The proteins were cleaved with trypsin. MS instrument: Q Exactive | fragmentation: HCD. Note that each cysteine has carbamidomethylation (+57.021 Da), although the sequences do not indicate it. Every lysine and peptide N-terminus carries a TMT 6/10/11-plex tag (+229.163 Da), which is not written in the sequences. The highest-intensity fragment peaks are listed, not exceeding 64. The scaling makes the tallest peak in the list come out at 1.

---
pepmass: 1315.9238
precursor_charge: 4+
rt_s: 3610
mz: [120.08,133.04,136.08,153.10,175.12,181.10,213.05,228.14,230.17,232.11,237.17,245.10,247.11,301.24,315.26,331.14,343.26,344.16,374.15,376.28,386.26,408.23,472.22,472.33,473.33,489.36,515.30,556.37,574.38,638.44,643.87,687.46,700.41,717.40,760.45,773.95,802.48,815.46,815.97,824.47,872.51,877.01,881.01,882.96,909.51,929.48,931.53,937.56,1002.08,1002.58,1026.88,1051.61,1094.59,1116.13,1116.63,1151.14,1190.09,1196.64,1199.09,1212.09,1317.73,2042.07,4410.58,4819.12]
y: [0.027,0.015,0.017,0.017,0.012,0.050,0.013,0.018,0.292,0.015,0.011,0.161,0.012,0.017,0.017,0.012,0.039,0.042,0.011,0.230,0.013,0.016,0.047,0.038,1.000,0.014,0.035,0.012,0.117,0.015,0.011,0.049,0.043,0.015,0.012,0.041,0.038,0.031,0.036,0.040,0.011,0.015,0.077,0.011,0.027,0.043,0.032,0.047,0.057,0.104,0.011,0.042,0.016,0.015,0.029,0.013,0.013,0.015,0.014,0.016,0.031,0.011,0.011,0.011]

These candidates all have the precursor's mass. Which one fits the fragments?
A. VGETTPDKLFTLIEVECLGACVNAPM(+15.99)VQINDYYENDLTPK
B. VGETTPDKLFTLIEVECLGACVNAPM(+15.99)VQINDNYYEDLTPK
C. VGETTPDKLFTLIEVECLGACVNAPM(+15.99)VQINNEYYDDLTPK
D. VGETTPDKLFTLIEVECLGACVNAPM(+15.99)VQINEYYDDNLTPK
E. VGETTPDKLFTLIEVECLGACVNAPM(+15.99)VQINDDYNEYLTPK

The peptide is VGETTPDKLFTLIEVECLGACVNAPM(+15.99)VQINDNYYEDLTPK (B). Count of matched b and y ions: 19 for A, 21 for B, 19 for C, 18 for D and 18 for E.

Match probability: 0.99
Explained peaks:
473.33,y2
230.17,cleaved tag
376.28,y1
245.10,int PM(+15.99)
574.38,y3
1002.58,b14²⁺ 13C
881.01,b12²⁺
1002.08,b14²⁺
687.46,y4
472.22,int PM(+15.99)VQ
937.56,b13²⁺
929.48,b7
700.41,b9²⁺
344.16,int PM(+15.99)V
1051.61,b15²⁺
773.95,b10²⁺
824.47,b11²⁺
802.48,y5
815.97,b11-NH3²⁺
515.30,b3
931.53,y6
815.46,b11-H2O²⁺
1116.63,b16²⁺ 13C
120.08,imm. F
228.14,int VQ
301.24,a1
136.08,imm. Y
1094.59,y7
1116.13,b16²⁺
133.04,imm. C(cam)
717.40,b5
386.26,b2
556.37,y3-H2O
331.14,int CLG
247.11,int M(+15.99)V
237.17,y2²⁺
374.15,int CVN
643.87,b8²⁺
872.51,b12-NH3²⁺